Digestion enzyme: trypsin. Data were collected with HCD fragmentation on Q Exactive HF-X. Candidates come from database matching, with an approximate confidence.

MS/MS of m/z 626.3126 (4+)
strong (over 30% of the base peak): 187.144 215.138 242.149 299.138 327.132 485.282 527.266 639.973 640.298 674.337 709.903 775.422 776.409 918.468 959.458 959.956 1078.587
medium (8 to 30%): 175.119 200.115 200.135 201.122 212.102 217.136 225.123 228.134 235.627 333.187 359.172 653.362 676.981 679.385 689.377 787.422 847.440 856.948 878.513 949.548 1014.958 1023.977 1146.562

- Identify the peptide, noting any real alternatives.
  IQTLEPDNWMKEVMLFGHGTR
Posterior probability: 99%
Other candidates: none found

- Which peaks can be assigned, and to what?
  - 175.12: y1
- 225.12: b2-NH3
- 235.63: y4++
- 242.15: b2
- 333.19: y3
- 527.27: y5
- 639.97: y16+++
- 674.34: y6
- 787.42: y7
- 918.47: y8
- 959.46: y16++
- 959.96: y16++ M+1
- 1023.98: y17++
- 1146.56: y10

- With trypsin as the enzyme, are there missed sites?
  1, namely after K11.

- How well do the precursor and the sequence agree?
  Error in ppm: +0.7 (calculated m/z 626.3122).

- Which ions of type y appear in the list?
  y1, y3, y4, y5, y6, y7, y8, y10, y16 and y17.

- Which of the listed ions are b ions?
  b2.